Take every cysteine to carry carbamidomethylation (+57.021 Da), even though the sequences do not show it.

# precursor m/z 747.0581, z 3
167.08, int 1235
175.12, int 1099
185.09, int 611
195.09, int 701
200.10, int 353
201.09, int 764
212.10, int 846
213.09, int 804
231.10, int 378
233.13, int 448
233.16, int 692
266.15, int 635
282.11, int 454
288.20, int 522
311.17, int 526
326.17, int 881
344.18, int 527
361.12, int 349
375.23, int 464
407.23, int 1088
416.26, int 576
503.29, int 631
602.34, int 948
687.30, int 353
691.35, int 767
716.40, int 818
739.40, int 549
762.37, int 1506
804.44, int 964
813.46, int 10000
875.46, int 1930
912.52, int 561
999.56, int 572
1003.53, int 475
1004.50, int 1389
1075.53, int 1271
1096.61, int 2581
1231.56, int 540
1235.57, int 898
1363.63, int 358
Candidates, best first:
#1 ETLLGSGVAEADPSVPNVQVTR	highly likely, 90%
Modifications: none | Elemental formula: C95H159N27O35 | Theoretical neutral mass: 2238.1492 Da | Precursor error: +1.5 ppm | Bond coverage: 10 of 21 | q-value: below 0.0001 | Organism: Dicentrarchus labrax | Observed mass: 2238.152 Da | Residues whose order the peaks leave open: E1-T2, L4-D12, N17-V18, V20-T21
Peak annotations:
167.08, int 1235 [int(PS-H2O)]
175.12, int 1099 [y_1+]
185.09, int 611 [int(PS)]
195.09, int 701 [?]
200.10, int 353 [?]
201.09, int 764 [int(AE)]
212.10, int 846 [int(PN)]
213.09, int 804 [b_2-H2O+]
231.10, int 378 [b_2+]
233.13, int 448 [?]
233.16, int 692 [?]
266.15, int 635 [?]
282.11, int 454 [?]
288.20, int 522 [?]
311.17, int 526 [int(VPN)]
326.17, int 881 [b_3-H2O+]
344.18, int 527 [b_3+]
361.12, int 349 [?]
375.23, int 464 [y_3+]
407.23, int 1088 [y_7++]
416.26, int 576 [?]
503.29, int 631 [y_4+]
602.34, int 948 [?]
687.30, int 353 [?]
691.35, int 767 [?]
716.40, int 818 [y_6+]
739.40, int 549 [b_8-H2O+]
762.37, int 1506 [?]
804.44, int 964 [?]
813.46, int 10000 [y_7+]
875.46, int 1930 [?]
912.52, int 561 [y_8+]
999.56, int 572 [y_9+]
1003.53, int 475 [?]
1004.50, int 1389 [?]
1075.53, int 1271 [?]
1096.61, int 2581 [y_10+]
1231.56, int 540 [?]
1235.57, int 898 [?]
1363.63, int 358 [?]
Another precursor seems to contribute: GHPLGATGLAQCAELCWQLR (3+), giving b_2+ 195.09, y_2+ 288.20, y_3+ 416.26, y_4+ 602.34, b_8+ 691.35, y_5+ 762.37, b_9+ 804.44, y_6+ 875.46, b_11+ 1003.53, y_7+ 1004.50, y_8+ 1075.53, y_9+ 1235.57, y_10+ 1363.63

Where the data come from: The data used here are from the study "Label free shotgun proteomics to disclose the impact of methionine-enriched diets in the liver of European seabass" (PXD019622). The sample originates from Dicentrarchus labrax. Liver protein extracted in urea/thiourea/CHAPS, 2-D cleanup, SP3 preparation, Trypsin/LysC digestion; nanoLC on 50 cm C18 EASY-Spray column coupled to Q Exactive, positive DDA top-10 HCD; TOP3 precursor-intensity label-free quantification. Protein cleavage by trypsin. The data come from Q Exactive.